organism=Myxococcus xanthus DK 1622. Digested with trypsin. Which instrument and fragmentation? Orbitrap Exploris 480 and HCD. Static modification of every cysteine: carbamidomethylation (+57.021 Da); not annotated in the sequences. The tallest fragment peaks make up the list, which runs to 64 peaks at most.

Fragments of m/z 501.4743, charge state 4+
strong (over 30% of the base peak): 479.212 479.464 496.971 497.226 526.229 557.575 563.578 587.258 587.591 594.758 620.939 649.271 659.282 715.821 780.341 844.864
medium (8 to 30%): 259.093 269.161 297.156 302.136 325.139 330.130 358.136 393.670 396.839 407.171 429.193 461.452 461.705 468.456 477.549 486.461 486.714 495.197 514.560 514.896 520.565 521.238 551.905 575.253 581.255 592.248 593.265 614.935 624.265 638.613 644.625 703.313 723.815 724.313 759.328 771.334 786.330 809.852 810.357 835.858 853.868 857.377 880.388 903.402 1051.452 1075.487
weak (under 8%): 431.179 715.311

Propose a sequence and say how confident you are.
#1 AATAEELEHGHAHGPHDSH, 99%

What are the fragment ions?
259.093 → internal-EE
297.156 → b4-H2O
302.136 → internal-TAE
325.139 → y6 2+
330.130 → internal-AEE
358.136 → y3
393.670 → y7 2+
396.839 → y11 3+
407.171 → internal-GPHD
429.193 → y8 2+
431.179 → internal-TAEE
477.549 → y13 3+
495.197 → y4
496.971 → prec-H2O 4+
497.226 → prec-NH3 4+
520.565 → y14 3+
526.229 → y10 2+
563.578 → y15 3+
587.258 → y16 3+
587.591 → b17 3+
592.248 → y5
594.758 → y11 2+
620.939 → y17 3+
644.625 → y18 3+
649.271 → y6
659.282 → y12 2+
715.821 → y13 2+
771.334 → y14-H2O 2+
780.341 → y14 2+
786.330 → y7
835.858 → y15-H2O 2+
844.864 → y15 2+
857.377 → y8
880.388 → y16 2+
1051.452 → y10

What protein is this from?
Peptidyl-prolyl cis-trans isomerase (BHS09_18915, A0AAE6KWD1), residues 142 to 160.

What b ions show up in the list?
b17.

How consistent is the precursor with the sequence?
We calculate m/z 501.4742, so the error is +0.2 ppm.